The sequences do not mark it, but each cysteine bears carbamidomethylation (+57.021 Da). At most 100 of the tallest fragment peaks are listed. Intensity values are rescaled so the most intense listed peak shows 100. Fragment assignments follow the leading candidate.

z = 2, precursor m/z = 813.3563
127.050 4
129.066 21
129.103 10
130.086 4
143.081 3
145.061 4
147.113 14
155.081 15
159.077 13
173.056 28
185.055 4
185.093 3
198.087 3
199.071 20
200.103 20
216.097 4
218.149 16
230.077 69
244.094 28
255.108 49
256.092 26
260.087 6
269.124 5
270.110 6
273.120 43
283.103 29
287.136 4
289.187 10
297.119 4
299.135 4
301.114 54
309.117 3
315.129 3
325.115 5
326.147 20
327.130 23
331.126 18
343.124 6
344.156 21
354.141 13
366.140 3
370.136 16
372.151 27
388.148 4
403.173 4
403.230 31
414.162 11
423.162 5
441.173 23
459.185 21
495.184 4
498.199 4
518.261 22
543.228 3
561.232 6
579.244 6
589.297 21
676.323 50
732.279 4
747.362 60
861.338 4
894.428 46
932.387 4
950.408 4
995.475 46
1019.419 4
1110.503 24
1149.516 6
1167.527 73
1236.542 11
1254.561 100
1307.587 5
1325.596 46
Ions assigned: 1254.561 -> y13 | 1167.527 -> y12 | 230.077 -> b3 | 747.362 -> y8 | 301.114 -> b4 | 676.323 -> y7 | 995.475 -> y10 | 894.428 -> y9 | 1325.596 -> y14 | 273.120 -> a4 | 403.230 -> y4 | 283.103 -> b4-H2O | 244.094 -> internal DGA | 173.056 -> b2 | 372.151 -> b5 | 1110.503 -> y11 | 441.173 -> b6-H2O | 518.261 -> y5 | 589.297 -> y6 | 344.156 -> a5 | 459.185 -> b6 | 129.066 -> internal GA | 200.103 -> internal GAA | 331.126 -> internal ASGD | 218.149 -> y2 | 147.113 -> y1 | 354.141 -> b5-H2O | 159.077 -> internal AS | 1236.542 -> y13-H2O | 129.103 -> y1-H2O | 289.187 -> y3 | 260.087 -> internal SGD | 1149.516 -> y12-H2O | 1307.587 -> y14-H2O | 145.061 -> a2 | 388.148 -> internal SADN | 861.338 -> b10-H2O | 287.136 -> internal GAAS | 732.279 -> b9 | 130.086 -> y1-NH3 | 498.199 -> b7-H2O | 216.097 -> internal ASG | 143.081 -> internal AA | 315.129 -> internal DGAA | 198.087 -> internal ASG-H2O
Best match: GDGAASGDTFASADNAAK
Conf.: high
Mods: none
Chemical formula: C65H100N20O29
Calculated mass: 1624.6965 Da
Precursor mass error: +0.9 ppm
Share of listed intensity explained: 80%
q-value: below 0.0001
Neutral mass: 1624.698 Da
Order taken from the database: G1-D2

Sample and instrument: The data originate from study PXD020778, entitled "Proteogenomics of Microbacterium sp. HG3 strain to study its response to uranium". Taxon: Microbacterium sp. The peptides come from proteins digested with trypsin. Run on Q Exactive HF.